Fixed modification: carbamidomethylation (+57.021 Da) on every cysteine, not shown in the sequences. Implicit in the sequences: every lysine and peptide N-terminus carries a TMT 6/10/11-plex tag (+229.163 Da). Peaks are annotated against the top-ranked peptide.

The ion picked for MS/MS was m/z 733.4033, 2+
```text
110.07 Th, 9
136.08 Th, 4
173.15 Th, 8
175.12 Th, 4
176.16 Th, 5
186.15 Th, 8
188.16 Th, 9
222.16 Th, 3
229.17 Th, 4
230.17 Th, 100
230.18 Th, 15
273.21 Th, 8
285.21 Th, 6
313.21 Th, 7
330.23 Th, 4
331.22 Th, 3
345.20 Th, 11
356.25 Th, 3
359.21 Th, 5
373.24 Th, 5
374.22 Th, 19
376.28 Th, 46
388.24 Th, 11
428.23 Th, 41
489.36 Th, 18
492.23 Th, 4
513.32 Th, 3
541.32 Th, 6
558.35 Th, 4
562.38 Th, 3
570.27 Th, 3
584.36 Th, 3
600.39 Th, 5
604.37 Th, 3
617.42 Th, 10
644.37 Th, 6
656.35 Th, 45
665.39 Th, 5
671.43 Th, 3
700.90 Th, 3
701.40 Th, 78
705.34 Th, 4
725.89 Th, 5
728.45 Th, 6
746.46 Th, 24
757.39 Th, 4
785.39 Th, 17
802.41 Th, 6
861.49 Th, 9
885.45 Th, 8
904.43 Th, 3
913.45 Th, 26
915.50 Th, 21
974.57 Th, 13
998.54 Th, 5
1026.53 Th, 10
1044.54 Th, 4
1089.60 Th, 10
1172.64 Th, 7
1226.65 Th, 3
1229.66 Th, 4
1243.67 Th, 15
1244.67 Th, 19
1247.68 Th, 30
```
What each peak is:
  230.17 intact tag
  376.28 y1
  428.23 b2-CH4SO
  489.36 y2
  492.23 b2
  541.32 b3-CH4SO
  600.39 y3-NH3
  617.42 y3
  656.35 b4-CH4SO
  701.40 parent-CH4SO 2+
  728.45 y4-H2O
  746.46 y4
  785.39 b5-CH4SO
  861.49 y5
  913.45 b6-CH4SO
  974.57 y6
  1026.53 b7-CH4SO
  1089.60 y7
Potential peptides:
  M[Oxidation]DLDEQLK 99%
Modified residues: oxidation on M1; Elemental formula: C57[13C]8H110N12[15N]2O21S; Bonds covered: 7 of 7; Source protein: Transcription elongation factor SPT5 (SUPT5H, O00267); Observed mass: 1464.792 Da; Order taken from the database: none

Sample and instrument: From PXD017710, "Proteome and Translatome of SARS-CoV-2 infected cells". The sample was obtained from Homo sapiens. The digest was prepared with trypsin. Mass spectrometer Q Exactive HF, fragmentation HCD.